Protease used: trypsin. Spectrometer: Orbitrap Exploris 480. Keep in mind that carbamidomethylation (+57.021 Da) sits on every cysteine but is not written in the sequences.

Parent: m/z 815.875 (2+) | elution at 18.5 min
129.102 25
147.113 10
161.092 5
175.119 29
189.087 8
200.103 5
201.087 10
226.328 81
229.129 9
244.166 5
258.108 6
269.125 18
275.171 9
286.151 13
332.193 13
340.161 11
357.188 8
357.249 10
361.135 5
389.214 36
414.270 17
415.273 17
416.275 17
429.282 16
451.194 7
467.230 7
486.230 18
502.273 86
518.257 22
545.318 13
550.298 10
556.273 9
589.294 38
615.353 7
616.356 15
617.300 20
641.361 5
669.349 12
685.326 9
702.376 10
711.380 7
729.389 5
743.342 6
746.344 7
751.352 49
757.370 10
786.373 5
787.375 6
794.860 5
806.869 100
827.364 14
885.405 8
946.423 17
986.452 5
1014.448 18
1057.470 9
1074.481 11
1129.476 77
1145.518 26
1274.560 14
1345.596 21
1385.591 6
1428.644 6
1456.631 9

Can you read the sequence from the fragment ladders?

The precursor is at m/z 815.875, its charge is 2+, and its neutral mass is 1629.735 Da.

Reading the y ions from the C-terminus, with water plus a proton (19.018) as the start:
y1 175.119: +156.101 = R
y? 502.273: +327.154 = a gap, left open
y? 617.300: +115.027 = D
y? 746.344: +129.044 = E
y? 946.423: +200.079 = a gap that fits A + E (order open)
y? 1074.481: +128.058 = Q
y? 1145.518: +71.037 = A
y? 1274.560: +129.042 = E
y? 1345.596: +71.036 = A
From: last y ion; to: whole peptide (MH+); difference: 285.15 = a gap that fits E + R, or V + W (order open)

b ions in order from the N-terminus, measured from a proton (1.007):
b2 286.151: +285.144 = a gap that fits E + R, or V + W (order open)
b3 357.188: +71.037 = A
b4 486.230: +129.042 = E
b6 685.326: +199.096 = a gap that fits A + Q (order open)
b8 885.405: +200.079 = a gap that fits A + E (order open)
b9 1014.448: +129.043 = E
b10 1129.476: +115.028 = D
b12 1385.591: +256.115 = perhaps Q + Q
b13 1456.631: +71.040 = A
From: last b ion; to: whole peptide (MH+ - H2O); difference: 156.10 = R

These steps get as far as [285.144 Da]AEAQ[200.079 Da]ED[256.115 Da]AR, leaving the gaps open.

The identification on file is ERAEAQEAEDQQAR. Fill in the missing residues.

285.144 Da is ER, whose residues add up to 285.144.
200.079 Da is EA, whose residues add up to 200.080.
256.115 Da is QQ, whose residues add up to 256.117.
Calculated mass 1629.734 Da; observed 1629.735 Da.

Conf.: confident
Assigned peaks: 806.87 p-H2O++ | 502.27 y4 | 1129.48 b10 | 751.35 y13++ | 175.12 y1 | 1145.52 y10 | 1345.60 y12 | 617.30 y5 | 486.23 b4 | 269.13 b2-NH3 | 1014.45 b9 | 946.42 y8 | 1274.56 y11 | 286.15 b2 | 340.16 b3-NH3 | 1074.48 y9 | 201.09 int. AE | 229.13 y2-NH3 | 1456.63 b13 | 685.33 b6 | 885.41 b8 | 357.19 b3 | 746.34 y6 | 1428.64 a13 | 1385.59 b12 | 258.11 int. QE | 986.45 a9 | 200.10 int. AQ